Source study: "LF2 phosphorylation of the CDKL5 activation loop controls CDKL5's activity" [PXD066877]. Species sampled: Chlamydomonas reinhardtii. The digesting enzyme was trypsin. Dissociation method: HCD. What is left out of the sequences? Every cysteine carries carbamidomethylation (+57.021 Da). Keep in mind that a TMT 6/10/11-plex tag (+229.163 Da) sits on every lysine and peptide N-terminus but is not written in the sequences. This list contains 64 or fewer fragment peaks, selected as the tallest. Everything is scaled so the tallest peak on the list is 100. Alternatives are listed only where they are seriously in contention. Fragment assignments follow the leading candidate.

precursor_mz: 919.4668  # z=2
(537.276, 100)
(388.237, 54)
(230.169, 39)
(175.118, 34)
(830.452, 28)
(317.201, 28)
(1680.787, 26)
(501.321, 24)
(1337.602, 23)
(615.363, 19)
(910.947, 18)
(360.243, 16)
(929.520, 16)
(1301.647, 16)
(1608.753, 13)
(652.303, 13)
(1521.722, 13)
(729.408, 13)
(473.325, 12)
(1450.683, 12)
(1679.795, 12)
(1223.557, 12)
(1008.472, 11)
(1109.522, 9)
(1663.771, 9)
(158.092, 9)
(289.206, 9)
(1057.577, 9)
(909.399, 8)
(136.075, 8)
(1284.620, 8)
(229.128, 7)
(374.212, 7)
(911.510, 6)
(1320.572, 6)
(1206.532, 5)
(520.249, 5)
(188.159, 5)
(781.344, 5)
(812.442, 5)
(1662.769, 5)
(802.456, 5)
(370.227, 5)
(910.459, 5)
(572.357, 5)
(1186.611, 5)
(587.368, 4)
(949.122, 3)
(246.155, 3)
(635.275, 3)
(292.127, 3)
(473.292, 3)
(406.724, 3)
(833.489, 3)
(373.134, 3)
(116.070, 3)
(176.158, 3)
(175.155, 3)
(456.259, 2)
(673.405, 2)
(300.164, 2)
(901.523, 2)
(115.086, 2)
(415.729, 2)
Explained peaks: 175.12 [y1]; 246.16 [y2]; 374.21 [y4]; 537.28 [y5]; 652.30 [y6]; 781.34 [y7]; 909.40 [y8]; 1008.47 [y9]; 1109.52 [y10]; 1223.56 [y11]; 1337.60 [y12]; 1450.68 [y13]; 317.20 [b1]; 388.24 [b2]; 501.32 [b3]; 615.36 [b4]; 729.41 [b5]; 830.45 [b6]; 929.52 [b7]; 1057.58 [b8]; 1186.61 [b9]; 1301.65 [b10]; 1521.72 [b12]; 158.09 [y1-NH3]; 229.13 [y2-NH3]; 300.16 [y3-NH3]; 520.25 [y5-NH3]; 635.28 [y6-NH3]; 1206.53 [y11-NH3]; 1320.57 [y12-NH3]; 370.23 [b2-H2O]; 812.44 [b6-H2O]; 911.51 [b7-H2O]; 1284.62 [b10-NH3]; 289.21 [a1]; 360.24 [a2]; 473.33 [a3]; 587.37 [a4]; 802.46 [a6]; 901.52 [a7]; 910.46 [precursor-H2O^2]; 910.95 [precursor-NH3^2]; 292.13 [internal YGA]; 373.13 [internal QED]; 136.08 [immonium Y]; 230.17 [whole tag]
Best match: SAINNTVQEDYGAAR (near certain)
Modified residues: only the fixed ones; Mass error: +1.2 ppm; Share of listed intensity explained: 86%; Protein: AAA+ ATPase domain-containing protein (CHLRE_16g685450v5, A0A2K3CUR8); Protein positions: 539-553; Observed mass: 1836.919 Da; Order not shown by the fragments: none